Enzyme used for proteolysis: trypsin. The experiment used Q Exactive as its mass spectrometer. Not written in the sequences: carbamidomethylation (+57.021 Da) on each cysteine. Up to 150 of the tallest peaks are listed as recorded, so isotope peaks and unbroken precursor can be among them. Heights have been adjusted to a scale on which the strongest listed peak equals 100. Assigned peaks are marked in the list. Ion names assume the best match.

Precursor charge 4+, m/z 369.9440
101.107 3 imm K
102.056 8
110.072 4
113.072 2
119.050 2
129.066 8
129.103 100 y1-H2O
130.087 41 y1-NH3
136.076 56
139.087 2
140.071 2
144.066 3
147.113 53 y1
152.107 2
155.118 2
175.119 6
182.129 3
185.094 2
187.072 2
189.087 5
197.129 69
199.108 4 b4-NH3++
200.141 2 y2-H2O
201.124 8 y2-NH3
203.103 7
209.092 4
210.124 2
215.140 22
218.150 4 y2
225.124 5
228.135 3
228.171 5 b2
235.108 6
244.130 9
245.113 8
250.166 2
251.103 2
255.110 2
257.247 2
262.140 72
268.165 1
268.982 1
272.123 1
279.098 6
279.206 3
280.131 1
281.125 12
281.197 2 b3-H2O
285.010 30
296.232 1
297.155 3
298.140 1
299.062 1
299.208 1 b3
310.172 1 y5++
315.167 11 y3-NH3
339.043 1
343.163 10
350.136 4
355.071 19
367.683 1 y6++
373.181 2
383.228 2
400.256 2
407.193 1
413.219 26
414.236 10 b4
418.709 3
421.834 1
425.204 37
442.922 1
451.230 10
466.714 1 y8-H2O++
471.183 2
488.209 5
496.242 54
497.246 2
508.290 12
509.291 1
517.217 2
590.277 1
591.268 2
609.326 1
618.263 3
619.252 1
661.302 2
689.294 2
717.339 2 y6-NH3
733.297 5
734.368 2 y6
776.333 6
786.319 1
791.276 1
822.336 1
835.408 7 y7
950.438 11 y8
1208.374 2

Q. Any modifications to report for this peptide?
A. No, none.

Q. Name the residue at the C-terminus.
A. Lysine, symbol K.

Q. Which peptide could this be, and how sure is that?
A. VKADIDTDRMNAK
Match confidence: near certain

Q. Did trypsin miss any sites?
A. The peptide has 2, after K2 and R9.

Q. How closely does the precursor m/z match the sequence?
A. A theoretical m/z of 369.9423 puts the error at +4.5 ppm.

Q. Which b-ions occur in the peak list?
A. b2, b3 and b4.

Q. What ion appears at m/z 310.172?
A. m/z 310.172, ion y5++, the last 5 residues (RMNAK), charge 2+.